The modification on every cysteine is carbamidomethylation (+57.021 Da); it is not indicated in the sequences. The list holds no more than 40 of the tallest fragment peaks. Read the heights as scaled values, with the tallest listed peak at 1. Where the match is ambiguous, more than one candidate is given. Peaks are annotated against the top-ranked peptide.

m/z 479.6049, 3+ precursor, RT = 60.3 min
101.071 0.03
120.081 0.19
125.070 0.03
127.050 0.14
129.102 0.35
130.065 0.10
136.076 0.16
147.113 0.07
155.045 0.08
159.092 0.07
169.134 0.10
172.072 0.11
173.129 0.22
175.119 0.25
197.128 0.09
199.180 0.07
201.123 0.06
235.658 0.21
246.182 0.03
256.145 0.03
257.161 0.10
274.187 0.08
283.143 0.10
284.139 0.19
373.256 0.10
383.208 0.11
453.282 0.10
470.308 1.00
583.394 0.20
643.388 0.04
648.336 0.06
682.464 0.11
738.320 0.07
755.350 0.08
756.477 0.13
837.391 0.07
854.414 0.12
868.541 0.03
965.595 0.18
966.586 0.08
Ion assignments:
| m/z | ion |
|---|---|
| 175.12 | y1 +R |
| 274.19 | y2 +V |
| 373.26 | y3 +V |
| 470.31 | y4 +P |
| 235.66 | y4²⁺ |
| 583.39 | y5 +L |
| 682.46 | y6 +V |
| 868.54 | y7 +W |
| 965.60 | y8 +P |
| 172.07 | b2 +GN |
| 755.35 | b7 |
| 854.41 | b8 +V |
| 257.16 | y2-NH3 |
| 453.28 | y4-NH3 |
| 155.05 | b2-NH3 |
| 738.32 | b7-NH3 |
| 837.39 | b8-NH3 |
| 169.13 | internal PV-CO |
| 197.13 | internal PV |
| 256.15 | internal PW-CO |
| 284.14 | internal PW |
| 383.21 | internal PWV |
| 159.09 | immonium W |
First choice: GNDGKPWVLPVVR, 99%
Modifications: none
Intensity explained: 65%
Bond coverage: 9 of 12

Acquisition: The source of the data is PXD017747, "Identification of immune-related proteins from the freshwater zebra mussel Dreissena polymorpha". Organism: Dreissena polymorpha. Protein digestion was performed with trypsin. Acquisition instrument: Q Exactive HF.